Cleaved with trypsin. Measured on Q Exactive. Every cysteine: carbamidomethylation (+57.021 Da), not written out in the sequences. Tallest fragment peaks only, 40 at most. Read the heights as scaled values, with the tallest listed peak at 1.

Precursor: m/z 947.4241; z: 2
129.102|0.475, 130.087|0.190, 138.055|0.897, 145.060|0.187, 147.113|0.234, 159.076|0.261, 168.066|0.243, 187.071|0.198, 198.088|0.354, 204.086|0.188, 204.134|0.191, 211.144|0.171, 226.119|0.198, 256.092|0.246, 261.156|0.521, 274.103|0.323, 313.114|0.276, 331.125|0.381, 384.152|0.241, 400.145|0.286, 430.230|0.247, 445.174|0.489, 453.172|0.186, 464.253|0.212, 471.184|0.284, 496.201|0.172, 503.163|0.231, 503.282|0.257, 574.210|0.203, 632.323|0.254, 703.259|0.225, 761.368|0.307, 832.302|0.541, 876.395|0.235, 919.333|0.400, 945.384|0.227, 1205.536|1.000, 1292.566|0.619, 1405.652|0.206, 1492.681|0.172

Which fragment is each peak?
y(1) 147.113
y(2) 261.156
y(4) 503.282
y(5) 632.323
y(6) 761.368
y(7) 876.395
y(10) 1205.536
y(11) 1292.566
y(12) 1405.652
y(13) 1492.681
b(2) 145.060
b(4) 331.125
y(1)-18 129.102
y(1)-17 130.087
b(3)-18 198.088
b(4)-18 313.114
b(5)-18 384.152
b(6)-18 471.184
int(SA) 159.076
int(AD) 187.071
int(SAD-18) 256.092
int(SAD) 274.103
int(PTMD) 445.174
int(DEEE) 503.163
int(PTMDEE) 703.259

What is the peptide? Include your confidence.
{"GSADASLSPTMDEEEINK": 0.99}

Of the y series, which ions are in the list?
y1, y2, y4, y5, y6, y7, y10, y11, y12 and y13.

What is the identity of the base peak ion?
It is y(10) at m/z 1205.536: the last 10 residues (PTMDEEEINK), charge 1+.